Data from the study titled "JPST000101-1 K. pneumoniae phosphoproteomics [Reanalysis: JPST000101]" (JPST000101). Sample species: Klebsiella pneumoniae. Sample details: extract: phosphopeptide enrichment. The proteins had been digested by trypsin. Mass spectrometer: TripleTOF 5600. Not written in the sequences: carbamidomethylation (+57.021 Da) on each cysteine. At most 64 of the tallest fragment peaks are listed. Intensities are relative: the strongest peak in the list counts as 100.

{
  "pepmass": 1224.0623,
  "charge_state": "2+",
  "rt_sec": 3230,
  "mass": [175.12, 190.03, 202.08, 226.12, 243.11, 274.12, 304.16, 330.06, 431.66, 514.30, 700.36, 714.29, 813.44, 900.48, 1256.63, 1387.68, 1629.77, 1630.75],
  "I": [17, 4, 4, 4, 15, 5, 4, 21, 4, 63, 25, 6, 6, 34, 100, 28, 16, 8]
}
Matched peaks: y1 = 175.12, y2 = 304.16, y4 = 514.30, y6 = 700.36, y7 = 813.44, y8 = 900.48, y11 = 1256.63, y12 = 1387.68, y14 = 1629.77, b2 = 202.08, internal NQ = 243.11
Assignment: SNQNTCINQMPCVSLGEPIER
Probability correct: 99%
Elemental formula: C98H163N31O36S3
Calculated monoisotopic mass: 2446.1039 Da
Explained intensity: 86%
Bonds covered: 10 of 20
Protein: DNA-directed RNA polymerase subunit beta (rpoB, A6TGP0)
Location: 759-779